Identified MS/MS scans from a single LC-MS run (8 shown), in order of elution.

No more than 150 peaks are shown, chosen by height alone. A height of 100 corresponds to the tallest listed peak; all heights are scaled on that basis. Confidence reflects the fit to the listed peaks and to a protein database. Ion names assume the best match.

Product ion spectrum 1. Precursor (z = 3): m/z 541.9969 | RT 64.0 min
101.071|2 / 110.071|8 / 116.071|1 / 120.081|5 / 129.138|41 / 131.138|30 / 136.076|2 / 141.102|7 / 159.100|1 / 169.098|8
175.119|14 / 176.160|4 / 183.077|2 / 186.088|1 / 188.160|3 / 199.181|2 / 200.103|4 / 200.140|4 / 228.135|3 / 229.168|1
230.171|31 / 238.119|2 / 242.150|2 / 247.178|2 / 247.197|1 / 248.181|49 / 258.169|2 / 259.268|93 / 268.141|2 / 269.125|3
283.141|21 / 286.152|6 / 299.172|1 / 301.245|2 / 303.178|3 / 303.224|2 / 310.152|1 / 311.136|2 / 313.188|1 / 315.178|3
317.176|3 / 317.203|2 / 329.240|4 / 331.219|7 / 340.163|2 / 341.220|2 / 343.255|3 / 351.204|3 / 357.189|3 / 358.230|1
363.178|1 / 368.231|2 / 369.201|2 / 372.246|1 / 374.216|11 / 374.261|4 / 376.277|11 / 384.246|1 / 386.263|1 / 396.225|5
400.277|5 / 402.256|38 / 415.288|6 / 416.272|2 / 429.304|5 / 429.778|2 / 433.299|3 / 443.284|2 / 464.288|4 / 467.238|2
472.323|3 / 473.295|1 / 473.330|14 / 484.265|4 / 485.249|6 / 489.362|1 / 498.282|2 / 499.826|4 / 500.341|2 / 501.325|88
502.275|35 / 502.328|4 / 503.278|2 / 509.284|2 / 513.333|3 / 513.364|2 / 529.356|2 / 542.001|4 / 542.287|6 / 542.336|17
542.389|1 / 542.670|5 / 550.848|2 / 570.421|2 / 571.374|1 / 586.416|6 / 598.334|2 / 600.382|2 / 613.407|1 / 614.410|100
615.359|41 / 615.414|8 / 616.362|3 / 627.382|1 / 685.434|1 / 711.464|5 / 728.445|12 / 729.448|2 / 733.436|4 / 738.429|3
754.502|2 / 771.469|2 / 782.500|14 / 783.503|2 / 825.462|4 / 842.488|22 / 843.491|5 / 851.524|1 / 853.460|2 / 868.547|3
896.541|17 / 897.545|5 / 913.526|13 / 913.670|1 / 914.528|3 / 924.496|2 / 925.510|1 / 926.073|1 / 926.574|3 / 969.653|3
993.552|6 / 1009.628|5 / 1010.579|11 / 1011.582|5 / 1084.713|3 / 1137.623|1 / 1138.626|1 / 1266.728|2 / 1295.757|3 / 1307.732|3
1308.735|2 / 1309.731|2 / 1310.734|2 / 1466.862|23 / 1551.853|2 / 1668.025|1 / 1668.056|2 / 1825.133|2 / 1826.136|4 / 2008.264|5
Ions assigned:
* 175.119 = y1
* 303.178 = y2
* 374.216 = y3
* 502.275 = y4
* 615.359 = y5
* 728.445 = y6
* 842.488 = y7
* 913.526 = y8
* 1010.579 = y9
* 331.219 = b1
* 402.256 = b2
* 501.325 = b3
* 614.410 = b4
* 711.464 = b5
* 782.500 = b6
* 896.541 = b7
* 1009.628 = b8
* 286.152 = y2-NH3
* 357.189 = y3-NH3
* 484.265 = y4-H2O
* 485.249 = y4-NH3
* 598.334 = y5-NH3
* 825.462 = y7-NH3
* 993.552 = y9-NH3
* 384.246 = b2-H2O
* 303.224 = a1
* 374.261 = a2
* 473.330 = a3
* 586.416 = a4
* 754.502 = a6
* 868.547 = a7
* 542.001 = p+++
* 141.102 = int PA-CO
* 169.098 = int PA
* 186.088 = int AN
* 200.103 = int QA
* 200.140 = int NL-CO
* 228.135 = int NL
* 242.150 = int IQ
* 283.141 = int PAN
* 299.172 = int ANL
* 313.188 = int IQA
* 341.220 = int NLI
* 396.225 = int LPAN
* 101.071 = immonium Q
* 230.171 = tag ion
* 129.138 = tag reporter
* 131.138 = tag reporter
* 502.328 = b3 iso1
* 503.278 = y4 iso1
* 615.414 = b4 iso1
* 616.362 = y5 iso1
* 729.448 = y6 iso1
* 783.503 = b6 iso1
* 843.491 = y7 iso1
* 897.545 = b7 iso1
* 914.528 = y8 iso1
* 1011.582 = y9 iso1
Possible peptides:
1. (+229.16)-TAVLPANLIQAQR | 99%
Chemical formula: C69[13C]4H127N20[15N]O20
Error: +1.1 ppm
Precursor neutral mass: 1622.969 Da

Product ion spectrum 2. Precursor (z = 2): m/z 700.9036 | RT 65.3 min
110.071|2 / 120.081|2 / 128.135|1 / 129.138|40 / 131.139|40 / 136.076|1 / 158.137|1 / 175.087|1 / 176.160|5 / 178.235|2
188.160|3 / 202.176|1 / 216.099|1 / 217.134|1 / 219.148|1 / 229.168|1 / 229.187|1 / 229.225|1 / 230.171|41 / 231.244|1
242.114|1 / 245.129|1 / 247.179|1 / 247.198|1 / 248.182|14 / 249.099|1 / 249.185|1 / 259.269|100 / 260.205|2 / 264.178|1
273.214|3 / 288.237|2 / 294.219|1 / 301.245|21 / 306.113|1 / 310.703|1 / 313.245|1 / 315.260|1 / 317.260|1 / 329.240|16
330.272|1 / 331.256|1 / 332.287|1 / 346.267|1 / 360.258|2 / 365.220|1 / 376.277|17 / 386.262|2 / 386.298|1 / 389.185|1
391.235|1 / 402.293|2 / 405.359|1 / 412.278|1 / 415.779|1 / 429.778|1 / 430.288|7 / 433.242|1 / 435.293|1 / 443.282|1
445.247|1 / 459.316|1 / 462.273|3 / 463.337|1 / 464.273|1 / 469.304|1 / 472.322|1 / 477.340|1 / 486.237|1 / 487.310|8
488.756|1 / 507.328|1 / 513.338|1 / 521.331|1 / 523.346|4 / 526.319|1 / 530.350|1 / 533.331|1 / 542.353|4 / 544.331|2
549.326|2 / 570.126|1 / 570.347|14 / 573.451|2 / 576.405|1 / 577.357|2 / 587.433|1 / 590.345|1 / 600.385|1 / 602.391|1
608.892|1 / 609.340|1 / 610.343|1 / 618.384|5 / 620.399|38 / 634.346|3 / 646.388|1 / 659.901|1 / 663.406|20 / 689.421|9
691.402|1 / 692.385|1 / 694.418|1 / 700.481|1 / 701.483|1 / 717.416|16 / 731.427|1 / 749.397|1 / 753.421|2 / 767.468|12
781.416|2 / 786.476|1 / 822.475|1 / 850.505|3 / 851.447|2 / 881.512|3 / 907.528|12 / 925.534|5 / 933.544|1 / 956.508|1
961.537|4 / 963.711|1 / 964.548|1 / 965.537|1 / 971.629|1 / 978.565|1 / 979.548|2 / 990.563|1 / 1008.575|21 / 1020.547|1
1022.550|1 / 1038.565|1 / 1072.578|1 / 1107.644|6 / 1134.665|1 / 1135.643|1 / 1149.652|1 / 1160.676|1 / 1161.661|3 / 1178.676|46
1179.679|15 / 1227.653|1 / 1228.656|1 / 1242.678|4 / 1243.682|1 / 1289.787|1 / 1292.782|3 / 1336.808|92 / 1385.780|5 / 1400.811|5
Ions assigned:
* 376.277 = y1
* 523.346 = y2
* 620.399 = y3
* 767.468 = y4
* 1072.578 = y7
* 329.240 = b1
* 430.288 = b2
* 487.310 = b3
* 634.346 = b4
* 781.416 = b5
* 602.391 = y3-H2O
* 850.505 = y5-CH4SO
* 907.528 = y6-CH4SO
* 1008.575 = y7-CH4SO
* 412.278 = b2-H2O
* 469.304 = b3-H2O
* 570.347 = b4-CH4SO
* 717.416 = b5-CH4SO
* 961.537 = b7-CH4SO
* 301.245 = a1
* 402.293 = a2
* 459.316 = a3
* 753.421 = a5
* 1400.811 = p
* 306.113 = int TGM(+15.99)
* 120.081 = immonium F
* 230.171 = tag ion
* 128.135 = tag reporter
* 129.138 = tag reporter
* 131.139 = tag reporter
Possible peptides:
1. (+229.16)-VTGM(+15.99)FPFK(+229.16) | 99%
Chemical formula: C61[13C]8H107N11[15N]2O15S
Error: -0.9 ppm
Precursor neutral mass: 1399.793 Da

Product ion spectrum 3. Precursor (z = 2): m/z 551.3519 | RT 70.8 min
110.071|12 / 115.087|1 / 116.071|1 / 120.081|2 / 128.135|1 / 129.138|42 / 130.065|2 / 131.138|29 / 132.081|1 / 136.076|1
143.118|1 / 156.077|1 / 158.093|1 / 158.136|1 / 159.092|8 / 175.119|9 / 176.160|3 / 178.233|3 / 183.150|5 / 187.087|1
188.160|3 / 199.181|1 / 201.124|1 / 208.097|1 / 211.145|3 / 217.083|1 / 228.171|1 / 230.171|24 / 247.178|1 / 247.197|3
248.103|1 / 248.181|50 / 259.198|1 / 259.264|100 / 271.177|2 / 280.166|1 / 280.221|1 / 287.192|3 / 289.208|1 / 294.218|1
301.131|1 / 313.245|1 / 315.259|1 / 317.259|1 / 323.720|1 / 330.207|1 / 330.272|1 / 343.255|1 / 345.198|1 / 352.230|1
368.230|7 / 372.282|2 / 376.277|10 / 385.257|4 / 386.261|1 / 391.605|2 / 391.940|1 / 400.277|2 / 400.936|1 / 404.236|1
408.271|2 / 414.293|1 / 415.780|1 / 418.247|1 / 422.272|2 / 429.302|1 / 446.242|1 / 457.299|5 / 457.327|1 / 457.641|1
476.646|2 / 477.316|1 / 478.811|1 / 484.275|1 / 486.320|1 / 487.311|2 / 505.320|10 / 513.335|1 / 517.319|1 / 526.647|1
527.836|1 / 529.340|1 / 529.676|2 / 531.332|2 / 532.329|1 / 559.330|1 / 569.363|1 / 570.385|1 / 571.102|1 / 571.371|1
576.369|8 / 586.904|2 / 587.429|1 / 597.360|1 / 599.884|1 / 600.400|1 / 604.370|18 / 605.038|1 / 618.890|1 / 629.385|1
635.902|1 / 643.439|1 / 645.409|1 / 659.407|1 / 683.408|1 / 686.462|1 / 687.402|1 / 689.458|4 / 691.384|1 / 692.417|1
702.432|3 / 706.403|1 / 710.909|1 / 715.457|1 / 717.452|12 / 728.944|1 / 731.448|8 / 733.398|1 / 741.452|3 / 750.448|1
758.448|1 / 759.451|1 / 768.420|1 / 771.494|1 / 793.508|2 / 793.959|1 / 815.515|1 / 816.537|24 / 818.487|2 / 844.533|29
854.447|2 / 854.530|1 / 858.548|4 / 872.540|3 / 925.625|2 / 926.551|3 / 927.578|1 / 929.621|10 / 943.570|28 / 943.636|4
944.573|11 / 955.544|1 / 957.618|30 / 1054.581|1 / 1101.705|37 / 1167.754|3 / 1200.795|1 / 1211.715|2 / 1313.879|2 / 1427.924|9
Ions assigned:
* 175.119 = y1
* 385.257 = y3
* 645.409 = y5
* 702.432 = y6
* 815.515 = y7
* 287.192 = b1
* 400.277 = b2
* 457.299 = b3
* 604.370 = b4
* 717.452 = b5
* 158.093 = y1-NH3
* 271.177 = y2-NH3
* 368.230 = y3-NH3
* 259.198 = a1
* 372.282 = a2
* 429.302 = a3
* 576.369 = a4
* 689.458 = a5
* 1101.705 = p
* 120.081 = immonium F
* 230.171 = tag ion
* 128.135 = tag reporter
* 129.138 = tag reporter
* 131.138 = tag reporter
* 386.261 = y3 iso1
Possible peptides:
1. (+229.16)-GIGFIPLR | 90%
Chemical formula: C50[13C]4H89N12[15N]O11
Error: -1.5 ppm
Precursor neutral mass: 1100.689 Da

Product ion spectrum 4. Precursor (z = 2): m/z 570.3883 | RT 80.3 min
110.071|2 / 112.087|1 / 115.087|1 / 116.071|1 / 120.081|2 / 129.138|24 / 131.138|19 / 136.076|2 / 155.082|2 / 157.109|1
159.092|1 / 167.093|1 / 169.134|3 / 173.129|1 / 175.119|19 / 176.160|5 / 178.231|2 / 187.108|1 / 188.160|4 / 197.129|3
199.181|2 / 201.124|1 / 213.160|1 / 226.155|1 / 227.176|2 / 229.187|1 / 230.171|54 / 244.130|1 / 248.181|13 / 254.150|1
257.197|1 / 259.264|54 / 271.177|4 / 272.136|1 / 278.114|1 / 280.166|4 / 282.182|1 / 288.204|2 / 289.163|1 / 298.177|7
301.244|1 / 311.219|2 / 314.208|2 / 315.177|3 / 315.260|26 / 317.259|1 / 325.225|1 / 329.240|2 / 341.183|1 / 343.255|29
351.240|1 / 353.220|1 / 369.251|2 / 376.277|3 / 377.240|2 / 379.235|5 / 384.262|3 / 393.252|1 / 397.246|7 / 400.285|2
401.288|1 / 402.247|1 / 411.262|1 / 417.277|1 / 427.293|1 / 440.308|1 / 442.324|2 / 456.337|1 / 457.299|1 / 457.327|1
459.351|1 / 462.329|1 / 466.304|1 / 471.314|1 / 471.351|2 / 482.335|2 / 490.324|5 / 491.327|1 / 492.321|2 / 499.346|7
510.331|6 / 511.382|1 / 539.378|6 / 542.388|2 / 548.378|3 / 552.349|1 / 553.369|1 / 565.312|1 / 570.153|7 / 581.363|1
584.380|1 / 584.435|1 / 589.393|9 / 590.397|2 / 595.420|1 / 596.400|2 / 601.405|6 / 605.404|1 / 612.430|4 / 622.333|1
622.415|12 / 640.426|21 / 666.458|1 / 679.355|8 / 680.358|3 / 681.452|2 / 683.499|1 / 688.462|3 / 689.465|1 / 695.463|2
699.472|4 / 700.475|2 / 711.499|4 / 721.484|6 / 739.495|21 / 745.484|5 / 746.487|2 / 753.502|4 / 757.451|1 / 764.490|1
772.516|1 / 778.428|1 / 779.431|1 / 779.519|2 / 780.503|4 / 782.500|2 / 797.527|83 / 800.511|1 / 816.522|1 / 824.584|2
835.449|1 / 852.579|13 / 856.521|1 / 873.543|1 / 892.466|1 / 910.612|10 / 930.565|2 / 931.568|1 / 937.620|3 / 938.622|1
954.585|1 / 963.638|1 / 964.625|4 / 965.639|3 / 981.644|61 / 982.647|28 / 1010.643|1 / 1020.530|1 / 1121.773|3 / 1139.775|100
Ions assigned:
* 175.119 = y1
* 288.204 = y2
* 601.405 = y5
* 797.527 = y7
* 343.255 = b1
* 440.308 = b2
* 539.378 = b3
* 640.426 = b4
* 739.495 = b5
* 852.579 = b6
* 157.109 = y1-H2O
* 271.177 = y2-NH3
* 384.262 = y3-NH3
* 584.380 = y5-NH3
* 779.519 = y7-H2O
* 780.503 = y7-NH3
* 622.415 = b4-H2O
* 721.484 = b5-H2O
* 315.260 = a1
* 511.382 = a3
* 612.430 = a4
* 711.499 = a5
* 824.584 = a6
* 1139.775 = p
* 280.166 = int PVT-H2O
* 298.177 = int PVT
* 314.208 = int TVL
* 397.246 = int PVTV
* 427.293 = int TVLL
* 510.331 = int PVTVL
* 112.087 = immonium R-NH3
* 230.171 = tag ion
* 129.138 = tag reporter
* 131.138 = tag reporter
Possible peptides:
1. (+229.16)-LPVTVLLR | 99%
Chemical formula: C51[13C]4H99N12[15N]O12
Error: -1.8 ppm
Precursor neutral mass: 1138.762 Da
Further peaks fit a co-eluting peptide: (+229.16)-FLVVGAGGVGGYIGGR/3 at m/z 570.00, with y3 289.163, y4 402.247, b2 490.324, y5 565.312, b3 589.393, y6 622.333, y7 679.355, b4 688.462, b5 745.484, y8 778.428, b6 816.522, y9 835.449, b7 873.543, y10 892.466, b8 930.565, y12 1020.530

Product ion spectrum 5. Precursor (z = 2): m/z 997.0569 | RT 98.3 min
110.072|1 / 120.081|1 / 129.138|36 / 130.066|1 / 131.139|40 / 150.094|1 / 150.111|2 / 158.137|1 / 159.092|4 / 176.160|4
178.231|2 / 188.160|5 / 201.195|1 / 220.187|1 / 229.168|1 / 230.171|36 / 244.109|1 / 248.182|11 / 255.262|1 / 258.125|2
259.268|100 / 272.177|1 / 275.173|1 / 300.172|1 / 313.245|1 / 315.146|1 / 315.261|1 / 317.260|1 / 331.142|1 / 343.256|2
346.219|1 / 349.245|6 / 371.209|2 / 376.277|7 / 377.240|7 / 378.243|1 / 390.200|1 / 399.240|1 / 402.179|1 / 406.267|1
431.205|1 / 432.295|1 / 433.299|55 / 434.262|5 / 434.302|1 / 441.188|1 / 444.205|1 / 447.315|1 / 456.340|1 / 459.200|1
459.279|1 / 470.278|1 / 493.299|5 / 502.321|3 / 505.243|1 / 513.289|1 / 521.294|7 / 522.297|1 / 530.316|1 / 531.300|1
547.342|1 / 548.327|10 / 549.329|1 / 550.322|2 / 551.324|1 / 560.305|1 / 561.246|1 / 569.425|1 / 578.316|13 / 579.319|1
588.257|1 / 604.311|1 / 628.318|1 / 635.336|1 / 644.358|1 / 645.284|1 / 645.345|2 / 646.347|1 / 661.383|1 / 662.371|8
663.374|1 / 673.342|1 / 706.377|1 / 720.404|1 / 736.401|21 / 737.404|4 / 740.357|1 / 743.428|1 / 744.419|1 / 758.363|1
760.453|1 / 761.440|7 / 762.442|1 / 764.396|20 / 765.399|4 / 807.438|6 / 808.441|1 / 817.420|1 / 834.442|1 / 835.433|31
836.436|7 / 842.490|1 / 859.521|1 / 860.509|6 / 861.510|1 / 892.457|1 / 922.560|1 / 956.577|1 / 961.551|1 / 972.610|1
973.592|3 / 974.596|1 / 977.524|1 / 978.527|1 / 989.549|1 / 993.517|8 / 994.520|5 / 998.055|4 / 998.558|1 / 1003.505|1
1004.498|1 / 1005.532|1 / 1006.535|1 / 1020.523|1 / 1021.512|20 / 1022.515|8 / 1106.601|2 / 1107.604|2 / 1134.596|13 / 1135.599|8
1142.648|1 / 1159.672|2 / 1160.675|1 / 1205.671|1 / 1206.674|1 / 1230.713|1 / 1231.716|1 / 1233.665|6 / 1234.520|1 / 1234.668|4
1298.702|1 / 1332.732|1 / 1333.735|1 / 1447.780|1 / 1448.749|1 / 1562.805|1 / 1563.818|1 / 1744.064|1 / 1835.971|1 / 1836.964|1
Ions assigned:
* 376.277 = y1
* 433.299 = y2
* 547.342 = y3
* 661.383 = y4
* 760.453 = y5
* 859.521 = y6
* 972.610 = y7
* 377.240 = b1
* 434.262 = b2
* 521.294 = b3
* 578.316 = b4
* 764.396 = b5
* 835.433 = b6
* 1021.512 = b7
* 1134.596 = b8
* 1233.665 = b9
* 1332.732 = b10
* 530.316 = y3-NH3
* 644.358 = y4-NH3
* 743.428 = y5-NH3
* 842.490 = y6-NH3
* 560.305 = b4-H2O
* 817.420 = b6-H2O
* 1003.505 = b7-H2O
* 349.245 = a1
* 406.267 = a2
* 493.299 = a3
* 550.322 = a4
* 736.401 = a5
* 807.438 = a6
* 993.517 = a7
* 1106.601 = a8
* 1205.671 = a9
* 244.109 = int GW
* 258.125 = int WA
* 272.177 = int WL-CO
* 300.172 = int WL
* 315.146 = int GWA
* 331.142 = int SGW
* 371.209 = int AWL
* 399.240 = int WLV
* 402.179 = int SGWA
* 444.205 = int WAW
* 470.278 = int AWLV
* 120.081 = immonium F
* 159.092 = immonium W
* 230.171 = tag ion
* 129.138 = tag reporter
* 131.139 = tag reporter
* 378.243 = b1 iso1
* 434.302 = y2 iso1
* 522.297 = b3 iso1
* 551.324 = a4 iso1
* 579.319 = b4 iso1
* 737.404 = a5 iso1
* 765.399 = b5 iso1
* 808.441 = a6 iso1
* 836.436 = b6 iso1
* 994.520 = a7 iso1
* 1022.515 = b7 iso1
* 1107.604 = a8 iso1
* 1135.599 = b8 iso1
* 1206.674 = a9 iso1
* 1234.668 = b9 iso1
* 1333.735 = b10 iso1
Possible peptides:
1. (+229.16)-FGSGWAWLVVNNGK(+229.16) | 99%
Chemical formula: C89[13C]8H143N21[15N]2O22
Error: +0.3 ppm
Precursor neutral mass: 1992.099 Da

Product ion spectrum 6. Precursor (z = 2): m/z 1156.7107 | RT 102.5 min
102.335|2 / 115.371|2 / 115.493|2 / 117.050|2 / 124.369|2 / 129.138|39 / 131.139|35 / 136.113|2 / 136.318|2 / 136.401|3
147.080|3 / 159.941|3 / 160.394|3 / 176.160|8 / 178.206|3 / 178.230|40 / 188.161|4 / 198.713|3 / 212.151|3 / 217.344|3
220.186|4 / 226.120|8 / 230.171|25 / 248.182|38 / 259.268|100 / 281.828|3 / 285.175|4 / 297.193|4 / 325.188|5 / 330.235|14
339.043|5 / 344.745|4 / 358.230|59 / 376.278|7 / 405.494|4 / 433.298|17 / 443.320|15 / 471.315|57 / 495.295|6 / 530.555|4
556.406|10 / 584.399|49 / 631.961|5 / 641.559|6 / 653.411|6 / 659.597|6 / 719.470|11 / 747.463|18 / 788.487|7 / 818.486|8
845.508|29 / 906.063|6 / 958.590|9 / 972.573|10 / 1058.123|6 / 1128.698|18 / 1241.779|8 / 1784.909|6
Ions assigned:
* 376.278 = y1
* 433.298 = y2
* 788.487 = y6
* 845.508 = y7
* 958.590 = y8
* 1128.698 = y10
* 1241.779 = y11
* 358.230 = b1
* 471.315 = b2
* 584.399 = b3
* 747.463 = b4
* 972.573 = b7
* 330.235 = a1
* 443.320 = a2
* 556.406 = a3
* 719.470 = a4
* 226.120 = int PGA
* 325.188 = int PGAV
* 495.295 = int PGAVIG
* 230.171 = tag ion
* 129.138 = tag reporter
* 131.139 = tag reporter
Possible peptides:
1. (+229.16)-QIIYPGAVIGIIGGGQLGK(+229.16) | 99%
Chemical formula: C102[13C]8H184N24[15N]2O27
Error: +1.5 ppm
Precursor neutral mass: 2311.407 Da

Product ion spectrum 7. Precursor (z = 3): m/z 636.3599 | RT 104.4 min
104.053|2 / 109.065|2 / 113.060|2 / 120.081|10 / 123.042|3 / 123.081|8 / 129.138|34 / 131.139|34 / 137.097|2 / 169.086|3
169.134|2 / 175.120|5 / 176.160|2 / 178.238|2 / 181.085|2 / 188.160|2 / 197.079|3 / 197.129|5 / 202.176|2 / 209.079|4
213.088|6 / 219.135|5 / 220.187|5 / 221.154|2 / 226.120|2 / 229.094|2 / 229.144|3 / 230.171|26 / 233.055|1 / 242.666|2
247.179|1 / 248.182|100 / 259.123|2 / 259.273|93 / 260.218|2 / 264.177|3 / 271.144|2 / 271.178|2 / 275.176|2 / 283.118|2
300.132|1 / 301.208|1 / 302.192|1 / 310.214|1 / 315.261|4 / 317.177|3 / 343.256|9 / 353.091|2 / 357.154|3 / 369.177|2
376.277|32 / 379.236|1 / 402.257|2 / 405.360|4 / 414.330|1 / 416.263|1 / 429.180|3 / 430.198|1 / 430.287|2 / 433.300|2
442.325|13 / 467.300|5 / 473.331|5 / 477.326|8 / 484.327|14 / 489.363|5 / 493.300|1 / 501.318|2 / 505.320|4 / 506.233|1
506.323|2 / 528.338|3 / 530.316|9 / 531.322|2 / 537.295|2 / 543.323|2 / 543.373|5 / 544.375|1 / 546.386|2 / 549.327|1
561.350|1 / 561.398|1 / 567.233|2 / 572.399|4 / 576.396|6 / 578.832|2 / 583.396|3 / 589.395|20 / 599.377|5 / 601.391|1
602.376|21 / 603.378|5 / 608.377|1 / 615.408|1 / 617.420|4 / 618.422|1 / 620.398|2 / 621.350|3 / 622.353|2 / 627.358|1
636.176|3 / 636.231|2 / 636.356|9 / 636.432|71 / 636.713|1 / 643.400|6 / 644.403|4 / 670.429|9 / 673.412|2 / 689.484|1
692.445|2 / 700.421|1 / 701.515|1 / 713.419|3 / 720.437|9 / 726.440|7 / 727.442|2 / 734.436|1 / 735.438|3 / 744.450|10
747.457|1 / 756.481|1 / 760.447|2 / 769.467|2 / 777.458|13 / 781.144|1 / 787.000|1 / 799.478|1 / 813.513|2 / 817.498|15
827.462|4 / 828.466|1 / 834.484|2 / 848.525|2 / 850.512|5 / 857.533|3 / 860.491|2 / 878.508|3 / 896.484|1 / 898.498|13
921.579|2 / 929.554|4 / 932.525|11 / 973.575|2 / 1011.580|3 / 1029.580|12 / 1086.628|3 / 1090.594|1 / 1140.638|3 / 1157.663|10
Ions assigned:
* 175.120 = y1
* 484.327 = y4
* 242.666 = y4++
* 583.396 = y5
* 670.429 = y6
* 817.498 = y7
* 932.525 = y8
* 1029.580 = y9
* 343.256 = b1
* 442.325 = b2
* 589.395 = b3
* 720.437 = b4
* 777.458 = b5
* 878.508 = b6
* 1090.594 = b8
* 271.178 = y2-NH3
* 467.300 = y4-NH3
* 860.491 = b6-H2O
* 315.261 = a1
* 414.330 = a2
* 561.398 = a3
* 692.445 = a4
* 850.512 = a6
* 310.214 = int PVL
* 104.053 = immonium M
* 120.081 = immonium F
* 230.171 = tag ion
* 129.138 = tag reporter
* 131.139 = tag reporter
Possible peptides:
1. (+229.16)-IVFMGTPDFSVPVLR | 99%
Chemical formula: C87[13C]4H144N19[15N]O22S
Error: -0.6 ppm
Precursor neutral mass: 1906.058 Da
Further peaks fit a co-eluting peptide: (+229.16)-ATQITLNNALQLIGVSAPEK(+229.16)/4 at m/z 635.63, with y1 376.277, b2 402.257, y2 505.320, b3 530.316, y3 602.376, b4 643.400, y4 673.412, b5 744.450, y5 760.447, b6 857.533

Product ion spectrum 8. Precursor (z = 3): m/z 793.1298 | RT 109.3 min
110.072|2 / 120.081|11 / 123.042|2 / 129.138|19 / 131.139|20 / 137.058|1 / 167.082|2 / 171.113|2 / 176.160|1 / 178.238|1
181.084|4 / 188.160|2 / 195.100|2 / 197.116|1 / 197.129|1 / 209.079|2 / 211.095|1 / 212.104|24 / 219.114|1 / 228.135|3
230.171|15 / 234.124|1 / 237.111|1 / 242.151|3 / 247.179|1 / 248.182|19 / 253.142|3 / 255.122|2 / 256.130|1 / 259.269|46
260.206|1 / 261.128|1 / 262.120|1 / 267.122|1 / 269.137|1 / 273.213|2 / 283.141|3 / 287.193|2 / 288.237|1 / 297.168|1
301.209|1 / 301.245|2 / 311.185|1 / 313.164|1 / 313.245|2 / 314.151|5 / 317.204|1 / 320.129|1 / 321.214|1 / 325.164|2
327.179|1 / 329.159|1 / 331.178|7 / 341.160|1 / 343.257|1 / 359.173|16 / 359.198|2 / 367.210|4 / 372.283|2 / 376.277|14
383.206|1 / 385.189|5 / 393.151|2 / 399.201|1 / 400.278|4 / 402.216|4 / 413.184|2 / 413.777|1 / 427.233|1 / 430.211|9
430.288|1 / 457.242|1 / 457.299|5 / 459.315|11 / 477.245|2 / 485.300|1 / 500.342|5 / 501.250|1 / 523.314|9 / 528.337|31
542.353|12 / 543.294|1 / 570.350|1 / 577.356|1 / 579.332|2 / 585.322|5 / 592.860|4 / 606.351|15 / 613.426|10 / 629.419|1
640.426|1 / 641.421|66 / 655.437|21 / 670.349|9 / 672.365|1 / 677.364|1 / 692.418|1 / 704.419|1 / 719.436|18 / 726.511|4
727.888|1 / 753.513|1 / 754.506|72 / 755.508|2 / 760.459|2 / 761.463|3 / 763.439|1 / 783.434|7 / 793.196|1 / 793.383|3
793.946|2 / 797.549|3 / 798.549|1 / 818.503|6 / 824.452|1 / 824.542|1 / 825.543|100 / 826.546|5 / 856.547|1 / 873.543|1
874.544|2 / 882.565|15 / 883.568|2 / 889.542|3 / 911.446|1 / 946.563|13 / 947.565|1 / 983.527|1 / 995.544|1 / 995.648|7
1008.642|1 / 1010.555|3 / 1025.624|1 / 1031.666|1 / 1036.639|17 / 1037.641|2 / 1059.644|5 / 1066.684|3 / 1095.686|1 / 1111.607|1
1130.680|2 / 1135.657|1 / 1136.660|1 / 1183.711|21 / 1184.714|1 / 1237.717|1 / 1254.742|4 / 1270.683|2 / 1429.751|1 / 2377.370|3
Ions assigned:
* 376.277 = y1
* 523.314 = y2
* 670.349 = y3
* 783.434 = y4
* 1010.555 = y7
* 287.193 = b1
* 400.278 = b2
* 457.299 = b3
* 528.337 = b4
* 641.421 = b5
* 754.506 = b6
* 825.543 = b7
* 1036.639 = b9
* 1183.711 = b10
* 1254.742 = b11
* 459.315 = y2-CH4SO
* 606.351 = y3-CH4SO
* 719.436 = y4-CH4SO
* 818.503 = y5-CH4SO
* 889.542 = y6-CH4SO
* 946.563 = y7-CH4SO
* 1059.644 = y8-CH4SO
* 1130.680 = y9-CH4SO
* 1237.717 = b11-NH3
* 372.283 = a2
* 500.342 = a4
* 613.426 = a5
* 726.511 = a6
* 797.549 = a7
* 1008.642 = a9
* 171.113 = int IG
* 212.104 = int PN
* 219.114 = int FA
* 228.135 = int GAV
* 234.124 = int NF-CO
* 242.151 = int IGA
* 261.128 = int LM(+15.99)
* 262.120 = int NF
* 283.141 = int APN
* 359.173 = int PNF
* 430.211 = int APNF
* 543.294 = int PNFAL
* 120.081 = immonium F
* 230.171 = tag ion
* 129.138 = tag reporter
* 131.139 = tag reporter
* 755.508 = b6 iso1
* 798.549 = a7 iso1
* 826.546 = b7 iso1
* 947.565 = y7-CH4SO iso1
* 1037.641 = b9 iso1
* 1184.714 = b10 iso1
Possible peptides:
1. (+229.16)-GIGAIIAPNFALGAVLM(+15.99)M(+15.99)K(+229.16) | 99%
Chemical formula: C103[13C]8H187N23[15N]2O27S2
Error: -0.1 ppm
Precursor neutral mass: 2376.368 Da

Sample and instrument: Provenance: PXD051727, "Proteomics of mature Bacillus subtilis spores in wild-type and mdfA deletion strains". The sample was obtained from Bacillus subtilis PY79. Sample details: strain: PY79; material: mature spores; extract: high pH reversed-phase peptide fraction; fraction: 8. Peptides were produced with trypsin as the protease. Spectra were acquired on Orbitrap Fusion.